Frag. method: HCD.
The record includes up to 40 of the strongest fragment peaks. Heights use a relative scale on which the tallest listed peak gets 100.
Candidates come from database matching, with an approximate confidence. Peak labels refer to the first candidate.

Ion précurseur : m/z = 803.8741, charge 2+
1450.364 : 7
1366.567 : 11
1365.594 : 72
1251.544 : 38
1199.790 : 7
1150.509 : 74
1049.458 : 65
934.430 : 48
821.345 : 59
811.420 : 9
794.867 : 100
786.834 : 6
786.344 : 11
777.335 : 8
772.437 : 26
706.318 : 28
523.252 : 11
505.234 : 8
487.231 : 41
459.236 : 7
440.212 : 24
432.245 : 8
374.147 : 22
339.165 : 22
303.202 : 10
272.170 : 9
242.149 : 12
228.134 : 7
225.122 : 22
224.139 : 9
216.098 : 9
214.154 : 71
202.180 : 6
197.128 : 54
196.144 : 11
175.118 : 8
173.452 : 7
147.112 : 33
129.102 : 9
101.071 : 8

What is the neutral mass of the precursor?
In daltons, 1605.734, from (m/z − 1.00728) × 2.

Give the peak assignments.
147.11 = y1, 303.20 = y3, 432.25 = y4, 706.32 = y6, 821.35 = y7, 934.43 = y8, 1049.46 = y9, 1150.51 = y10, 1251.54 = y11, 1365.59 = y12, 242.15 = b2, 129.10 = y1-H2O, 224.14 = b2-H2O, 225.12 = b2-NH3, 339.17 = b3-NH3, 440.21 = b4-NH3, 101.07 = a1, 214.15 = a2, 794.87 = parent-H2O(2+), 216.10 = internal-NT, 228.13 = internal-LN

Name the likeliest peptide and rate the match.
QLNTTDLDC[+57.0215]NEGVK 99%

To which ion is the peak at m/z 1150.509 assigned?
The signal at m/z 1150.509 corresponds to y10, namely the last 10 residues (TDLDCNEGVK), charge 1+.

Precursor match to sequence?
The m/z calculates to 803.8725, so the error is +2.0 ppm.

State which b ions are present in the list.
b2.